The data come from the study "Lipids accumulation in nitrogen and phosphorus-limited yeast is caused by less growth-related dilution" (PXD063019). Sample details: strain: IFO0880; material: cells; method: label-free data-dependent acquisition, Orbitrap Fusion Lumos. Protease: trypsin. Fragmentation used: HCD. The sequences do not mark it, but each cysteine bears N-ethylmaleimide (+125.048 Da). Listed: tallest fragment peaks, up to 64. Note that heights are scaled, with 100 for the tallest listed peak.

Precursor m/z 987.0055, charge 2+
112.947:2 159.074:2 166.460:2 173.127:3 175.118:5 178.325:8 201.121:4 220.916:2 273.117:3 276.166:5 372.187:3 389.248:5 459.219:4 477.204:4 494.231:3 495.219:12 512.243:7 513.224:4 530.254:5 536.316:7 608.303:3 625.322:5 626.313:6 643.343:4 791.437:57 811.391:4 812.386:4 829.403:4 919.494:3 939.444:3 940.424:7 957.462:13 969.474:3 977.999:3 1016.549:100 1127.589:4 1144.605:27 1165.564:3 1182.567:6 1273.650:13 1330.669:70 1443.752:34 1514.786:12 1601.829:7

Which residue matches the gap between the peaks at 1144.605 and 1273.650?
Spacing 129.045 -> glutamate (E), residue mass 129.043.

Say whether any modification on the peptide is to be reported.
The answer is no.

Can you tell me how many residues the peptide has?
A total of 19 residues.

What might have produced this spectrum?
SLGNSALGEQPQPGTFLTR (secure)

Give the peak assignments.
- y1, 175.118
- y2, 276.166
- y3, 389.248
- y4, 536.316
- y7, 791.437
- y8, 919.494
- y9, 1016.549
- y10, 1144.605
- y11, 1273.650
- y12, 1330.669
- y13, 1443.752
- y14, 1514.786
- y15, 1601.829
- b2, 201.121
- b4, 372.187
- b5, 459.219
- b6, 530.254
- b7, 643.343
- b9, 829.403
- b10, 957.462
- b12, 1182.567
- y10-NH3, 1127.589
- b6-H2O, 512.243
- b6-NH3, 513.224
- b7-H2O, 625.322
- b7-NH3, 626.313
- b9-H2O, 811.391
- b10-H2O, 939.444
- b10-NH3, 940.424
- a2, 173.127
- parent-H2O++, 977.999
- int(NSA), 273.117